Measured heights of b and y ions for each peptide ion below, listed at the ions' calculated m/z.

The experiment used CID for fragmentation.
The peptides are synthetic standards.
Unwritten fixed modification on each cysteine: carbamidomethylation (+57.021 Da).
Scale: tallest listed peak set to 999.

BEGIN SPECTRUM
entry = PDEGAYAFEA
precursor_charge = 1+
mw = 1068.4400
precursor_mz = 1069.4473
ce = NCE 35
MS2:
(342.130 40) = b(3)+
(366.166 20) = y(3)+
(399.151 50) = b(4)+
(470.188 70) = b(5)+
(600.266 70) = y(5)+
(633.251 220) = b(6)+
(671.304 20) = y(6)+
(704.289 410) = b(7)+
(728.325 40) = y(7)+
(851.357 559) = b(8)+
(857.368 50) = y(8)+
(980.400 999) = b(9)+
END SPECTRUM

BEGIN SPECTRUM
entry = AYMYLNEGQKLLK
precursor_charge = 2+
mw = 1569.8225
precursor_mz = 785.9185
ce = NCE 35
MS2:
(235.108 80) = b(2)+
(260.197 100) = y(2)+
(366.148 200) = b(3)+
(373.281 110) = y(3)+
(408.253 40) = y(7)++
(501.376 180) = y(4)+
(521.816 60) = y(9)++
(529.212 120) = b(4)+
(599.782 70) = b(10)++
(603.348 549) = y(10)++
(629.434 40) = y(5)+
(642.296 260) = b(5)+
(656.324 50) = b(11)++
(668.868 999) = y(11)++
(686.456 430) = y(6)+
(712.866 40) = b(12)++
(750.400 150) = y(12)++
(756.339 60) = b(6)+
(815.499 250) = y(7)+
(885.381 80) = b(7)+
(929.541 989) = y(8)+
(1042.625 759) = y(9)+
(1070.461 130) = b(9)+
(1198.556 190) = b(10)+
(1205.689 430) = y(10)+
(1311.640 360) = b(11)+
(1336.729 120) = y(11)+
(1424.724 370) = b(12)+
END SPECTRUM

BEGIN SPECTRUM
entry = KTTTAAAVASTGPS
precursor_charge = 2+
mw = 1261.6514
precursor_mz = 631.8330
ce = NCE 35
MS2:
(203.103 150) = y(2)+
(230.150 10) = b(2)+
(260.124 90) = y(3)+
(331.198 10) = b(3)+
(361.172 110) = y(4)+
(432.245 30) = b(4)+
(448.204 250) = y(5)+
(502.275 30) = b(11)++
(503.282 110) = b(5)+
(519.241 719) = y(6)+
(530.785 60) = b(12)++
(574.320 240) = b(6)+
(579.312 270) = b(13)++
(618.309 260) = y(7)+
(645.357 290) = b(7)+
(689.346 210) = y(8)+
(744.425 999) = b(8)+
(760.384 130) = y(9)+
(815.462 380) = b(9)+
(831.421 40) = y(10)+
(902.494 190) = b(10)+
(932.468 30) = y(11)+
(1003.542 210) = b(11)+
(1033.516 10) = y(12)+
(1060.563 370) = b(12)+
END SPECTRUM

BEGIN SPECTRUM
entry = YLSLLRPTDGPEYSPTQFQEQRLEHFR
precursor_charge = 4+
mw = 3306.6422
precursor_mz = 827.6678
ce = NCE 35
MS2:
(277.155 40) = b(2)+
(459.246 20) = y(3)+
(477.271 10) = b(4)+
(558.806 10) = b(10)++
(572.625 70) = y(13)+++
(590.355 10) = b(5)+
(601.636 20) = y(14)+++
(607.332 10) = b(11)++
(621.821 10) = y(9)++
(655.990 20) = y(15)+++
(671.854 30) = b(12)++
(695.355 20) = y(10)++
(731.355 100) = y(17)+++
(746.456 50) = b(6)+
(750.363 50) = y(18)+++
(753.385 90) = b(13)++
(759.384 20) = y(11)++
(788.705 20) = y(19)+++
(796.901 120) = b(14)++
(809.908 60) = y(12)++
(845.428 20) = b(15)++
(854.738 140) = y(21)+++
(858.434 320) = y(13)++
(901.950 180) = y(14)++
(907.461 200) = b(23)+++
(944.556 260) = b(8)+
(959.981 20) = b(17)++
(982.161 160) = y(24)+++
(983.482 170) = y(15)++
(985.533 10) = y(7)+
(1011.172 999) = y(25)+++
(1033.515 20) = b(18)++
(1048.003 40) = y(16)++
(1048.867 60) = y(26)+++
(1059.583 20) = b(9)+
(1096.530 30) = y(17)++
(1097.544 20) = b(19)++
(1116.605 40) = b(10)+
(1125.040 20) = y(18)++
END SPECTRUM

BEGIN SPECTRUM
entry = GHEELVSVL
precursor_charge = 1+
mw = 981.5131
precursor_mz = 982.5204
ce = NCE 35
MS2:
(324.130 10) = b(3)+
(453.173 31) = b(4)+
(566.257 125) = b(5)+
(665.325 500) = b(6)+
(752.357 208) = b(7)+
(788.440 10) = y(7)+
(851.426 999) = b(8)+
END SPECTRUM

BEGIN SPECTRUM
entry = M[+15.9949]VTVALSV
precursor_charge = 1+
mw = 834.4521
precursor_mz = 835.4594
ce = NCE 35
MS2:
(247.111 36) = b(2)+
(318.202 12) = y(3)+
(348.159 24) = b(3)+
(389.239 24) = y(4)+
(447.227 72) = b(4)+
(488.308 108) = y(5)+
(518.264 349) = b(5)+
(589.356 132) = y(6)+
(631.348 999) = b(6)+
(718.380 963) = b(7)+
END SPECTRUM

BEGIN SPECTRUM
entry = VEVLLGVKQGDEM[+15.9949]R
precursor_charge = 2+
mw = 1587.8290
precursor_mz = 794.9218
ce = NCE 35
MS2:
(229.118 143) = b(2)+
(322.154 143) = y(2)+
(328.187 214) = b(3)+
(441.271 214) = b(4)+
(451.197 428) = y(3)+
(512.313 143) = b(10)++
(554.355 143) = b(5)+
(566.224 143) = y(4)+
(611.376 214) = b(6)+
(623.245 285) = y(5)+
(631.332 285) = y(11)++
(680.866 642) = y(12)++
(710.445 285) = b(7)+
(745.388 143) = y(13)++
(751.304 500) = y(6)+
(879.399 714) = y(7)+
(966.598 143) = b(9)+
(978.467 143) = y(8)+
(1035.489 999) = y(9)+
(1138.647 714) = b(11)+
(1148.573 285) = y(10)+
(1267.689 214) = b(12)+
END SPECTRUM

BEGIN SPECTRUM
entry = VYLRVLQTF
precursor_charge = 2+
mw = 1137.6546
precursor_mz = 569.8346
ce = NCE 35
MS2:
(166.086 100) = y(1)+
(263.139 100) = b(2)+
(267.134 639) = y(2)+
(376.223 40) = b(3)+
(395.193 539) = y(3)+
(436.771 140) = b(7)++
(487.295 689) = b(8)++
(508.277 80) = y(4)+
(520.300 20) = y(8)++
(532.324 120) = b(4)+
(607.345 80) = y(5)+
(631.393 160) = b(5)+
(744.477 999) = b(6)+
(763.446 90) = y(6)+
(872.535 949) = b(7)+
(876.530 260) = y(7)+
(973.583 220) = b(8)+
(1039.594 10) = y(8)+
END SPECTRUM

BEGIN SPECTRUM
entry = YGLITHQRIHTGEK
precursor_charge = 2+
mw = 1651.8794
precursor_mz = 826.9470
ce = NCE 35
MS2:
(276.155 10) = y(2)+
(333.177 90) = y(3)+
(334.176 100) = b(3)+
(407.216 30) = b(7)++
(420.738 20) = y(7)++
(434.225 200) = y(4)+
(447.260 20) = b(4)+
(485.267 30) = b(8)++
(548.308 30) = b(5)+
(553.297 150) = y(9)++
(571.283 170) = y(5)+
(603.821 130) = y(10)++
(610.338 160) = b(10)++
(660.862 160) = b(11)++
(684.367 90) = y(6)+
(685.367 130) = b(6)+
(689.373 110) = b(12)++
(716.905 80) = y(12)++
(745.415 240) = y(13)++
(753.894 999) = b(13)++
(813.425 100) = b(7)+
(840.469 140) = y(7)+
(968.527 190) = y(8)+
(969.526 290) = b(8)+
(1082.611 270) = b(9)+
(1105.586 220) = y(9)+
(1206.634 250) = y(10)+
(1219.669 390) = b(10)+
(1319.718 20) = y(11)+
(1320.717 50) = b(11)+
(1377.739 20) = b(12)+
(1506.781 20) = b(13)+
END SPECTRUM

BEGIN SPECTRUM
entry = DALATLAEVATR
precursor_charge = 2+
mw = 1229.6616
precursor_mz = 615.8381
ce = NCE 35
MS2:
(175.119 38) = y(1)+
(187.071 13) = b(2)+
(276.167 230) = y(2)+
(300.155 115) = b(3)+
(323.680 13) = y(6)++
(347.204 230) = y(3)+
(371.193 154) = b(4)+
(380.222 13) = y(7)++
(430.745 26) = y(8)++
(446.272 230) = y(4)+
(466.264 51) = y(9)++
(472.240 192) = b(5)+
(522.806 77) = y(10)++
(558.325 243) = y(11)++
(575.315 538) = y(5)+
(585.324 448) = b(6)+
(646.352 999) = y(6)+
(656.361 205) = b(7)+
(759.436 474) = y(7)+
(785.404 141) = b(8)+
(860.484 577) = y(8)+
(884.472 141) = b(9)+
(931.521 154) = y(9)+
(955.509 230) = b(10)+
(1056.557 90) = b(11)+
END SPECTRUM